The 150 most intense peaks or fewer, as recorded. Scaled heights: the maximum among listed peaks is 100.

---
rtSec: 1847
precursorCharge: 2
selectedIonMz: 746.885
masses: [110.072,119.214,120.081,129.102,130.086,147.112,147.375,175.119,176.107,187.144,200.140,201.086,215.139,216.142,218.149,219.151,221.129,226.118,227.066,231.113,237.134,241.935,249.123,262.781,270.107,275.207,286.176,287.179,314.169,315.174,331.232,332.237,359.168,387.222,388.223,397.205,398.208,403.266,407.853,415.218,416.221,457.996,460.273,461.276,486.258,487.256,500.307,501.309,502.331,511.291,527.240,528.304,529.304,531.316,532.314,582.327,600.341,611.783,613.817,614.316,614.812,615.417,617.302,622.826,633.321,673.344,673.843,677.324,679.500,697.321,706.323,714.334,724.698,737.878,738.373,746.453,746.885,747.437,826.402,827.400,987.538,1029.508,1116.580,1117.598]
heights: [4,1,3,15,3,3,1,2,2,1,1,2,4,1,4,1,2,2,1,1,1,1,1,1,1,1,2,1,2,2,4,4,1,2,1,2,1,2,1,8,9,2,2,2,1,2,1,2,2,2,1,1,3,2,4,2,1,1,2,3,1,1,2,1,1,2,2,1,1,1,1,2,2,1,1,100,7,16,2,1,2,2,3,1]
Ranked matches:
1. FTQEDEQLVQKK | 99%
PTMs: none
Molecular formula: C65H105N17O23
Calculated mass: 1491.7569 Da
Intensity explained: 20%
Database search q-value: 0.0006
Protein match: NFX1-type zinc finger-containing protein 1 (Znfx1, Q8R151)
Protein positions: 1792-1803
Species: Mus musculus
Assignments: 120.081 immonium F; 129.102 y1-H2O; 130.086 y1-NH3; 147.112 y1; 221.129 a2; 231.113 b2-H2O; 249.123 b2; 275.207 y2; 359.168 b3-H2O; 403.266 y3; 502.331 y4; 613.817 y10-H2O++; 614.316 y10-NH3++; 614.812 y10-NH3++ 13C; 615.417 y5; 622.826 y10++; 673.344 y11++; 673.843 y11++ 13C; 737.878 precursor-H2O++; 746.885 precursor++; 987.538 y8; 1116.580 y9

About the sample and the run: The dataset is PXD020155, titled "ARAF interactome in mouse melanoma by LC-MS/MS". Species of origin: Mus musculus. Sample conditions: strain: NRAS-mutated mouse melanoma cells; material: cultured melanoma cells; medium: HAM F-12 with 10% fetal bovine serum; extract: anti-ARAF immunoprecipitation, on-bead tryptic digest. For digestion, trypsin was used. Instrument: Q Exactive HF-X (fragmentation by HCD).